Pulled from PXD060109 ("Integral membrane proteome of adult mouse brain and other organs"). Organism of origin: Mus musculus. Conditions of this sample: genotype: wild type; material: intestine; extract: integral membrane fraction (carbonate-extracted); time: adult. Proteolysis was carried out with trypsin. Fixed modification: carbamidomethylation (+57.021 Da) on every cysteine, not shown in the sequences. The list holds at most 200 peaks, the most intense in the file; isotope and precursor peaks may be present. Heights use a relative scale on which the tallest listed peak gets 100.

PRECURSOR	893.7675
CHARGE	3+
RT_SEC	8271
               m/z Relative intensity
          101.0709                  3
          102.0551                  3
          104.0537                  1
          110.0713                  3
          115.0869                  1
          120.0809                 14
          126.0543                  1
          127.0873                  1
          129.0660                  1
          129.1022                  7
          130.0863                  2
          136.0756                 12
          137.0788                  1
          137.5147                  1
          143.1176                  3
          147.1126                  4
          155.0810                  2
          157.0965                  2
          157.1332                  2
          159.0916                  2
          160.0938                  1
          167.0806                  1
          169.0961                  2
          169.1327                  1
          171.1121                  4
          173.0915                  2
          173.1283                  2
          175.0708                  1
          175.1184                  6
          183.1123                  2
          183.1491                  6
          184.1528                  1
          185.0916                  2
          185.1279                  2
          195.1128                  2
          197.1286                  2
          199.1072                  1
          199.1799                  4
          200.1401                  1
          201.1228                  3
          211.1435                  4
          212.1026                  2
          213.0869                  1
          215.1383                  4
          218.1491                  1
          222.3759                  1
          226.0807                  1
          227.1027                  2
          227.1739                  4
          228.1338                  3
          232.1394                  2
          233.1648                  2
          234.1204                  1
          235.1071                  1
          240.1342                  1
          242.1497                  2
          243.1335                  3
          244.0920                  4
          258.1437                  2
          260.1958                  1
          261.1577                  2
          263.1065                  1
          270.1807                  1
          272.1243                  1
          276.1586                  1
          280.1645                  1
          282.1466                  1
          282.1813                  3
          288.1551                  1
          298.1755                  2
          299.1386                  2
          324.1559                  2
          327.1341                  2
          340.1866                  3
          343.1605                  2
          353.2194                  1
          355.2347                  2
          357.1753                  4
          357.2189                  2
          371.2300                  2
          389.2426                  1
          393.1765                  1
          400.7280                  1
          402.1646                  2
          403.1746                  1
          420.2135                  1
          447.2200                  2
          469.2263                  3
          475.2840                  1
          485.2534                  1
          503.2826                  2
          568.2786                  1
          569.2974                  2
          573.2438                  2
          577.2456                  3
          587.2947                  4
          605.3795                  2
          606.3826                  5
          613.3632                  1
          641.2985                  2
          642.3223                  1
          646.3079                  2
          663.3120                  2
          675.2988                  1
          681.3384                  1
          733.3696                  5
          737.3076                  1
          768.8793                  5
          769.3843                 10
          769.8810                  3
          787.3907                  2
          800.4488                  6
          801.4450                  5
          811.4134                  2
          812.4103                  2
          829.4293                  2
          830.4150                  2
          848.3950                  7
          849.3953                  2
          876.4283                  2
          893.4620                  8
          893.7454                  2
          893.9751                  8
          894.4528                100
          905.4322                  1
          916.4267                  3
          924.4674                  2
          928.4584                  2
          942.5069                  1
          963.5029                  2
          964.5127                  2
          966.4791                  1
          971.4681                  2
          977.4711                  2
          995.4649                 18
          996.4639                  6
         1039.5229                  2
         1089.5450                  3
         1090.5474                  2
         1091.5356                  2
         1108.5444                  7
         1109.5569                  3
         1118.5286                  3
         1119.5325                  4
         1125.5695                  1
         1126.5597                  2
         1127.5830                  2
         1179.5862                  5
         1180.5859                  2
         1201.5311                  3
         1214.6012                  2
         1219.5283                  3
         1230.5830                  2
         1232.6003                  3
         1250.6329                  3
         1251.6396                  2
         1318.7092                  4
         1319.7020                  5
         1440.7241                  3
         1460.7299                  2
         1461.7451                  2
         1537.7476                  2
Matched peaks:
mz,ion
102.0551,imm E
120.0809,imm F
129.1022,y1-H2O+
130.0863,y1-NH3+
147.1126,y1+
175.0708,b2+
244.0920,b3-H2O+
258.1437,y2-H2O+
272.1243,int. SSP
276.1586,y2+
280.1645,int. SPI-H2O
282.1813,int. PIA
288.1551,int. SSL
298.1755,int. SPI
340.1866,int. PLE
353.2194,int. PIAA
357.1753,b4-H2O+
371.2300,y3-H2O+
389.2426,y3+
447.2200,int. AIFD
469.2263,int. PLEE
503.2826,y4+
577.2456,b6+
733.3696,y6+
787.3907,b8+
848.3950,y7+
849.3953,y7+ isotope
916.4267,b9+
995.4649,y8+
996.4639,y8+ isotope
1091.5356,y9-NH3+
1108.5444,y9+
1109.5569,y9+ isotope
1179.5862,y10+
1180.5859,y10+ isotope
1201.5311,b12-H2O+
1219.5283,b12+
1232.6003,y11-H2O+
1250.6329,y11+
1251.6396,y11+ isotope
Best match: SSSLSDPLEESSPIAAIFDTENLEK (near certain, 99%)
Formula: C115H183N27O46
Precursor mass error: -0.1 ppm
Matched intensity: 27%
Bonds covered: 15 of 24
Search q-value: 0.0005
Protein: Desmoplakin (Dsp, E9Q557)
Organism: Mus musculus
Looks chimeric with: LGGDLLQALNEITESGR [z=2] - b2+ 171.1121, y1+ 175.1184, b3+ 228.1338, y2+ 232.1394, b4+ 343.1605, y8+ 905.4322, y10+ 1089.5450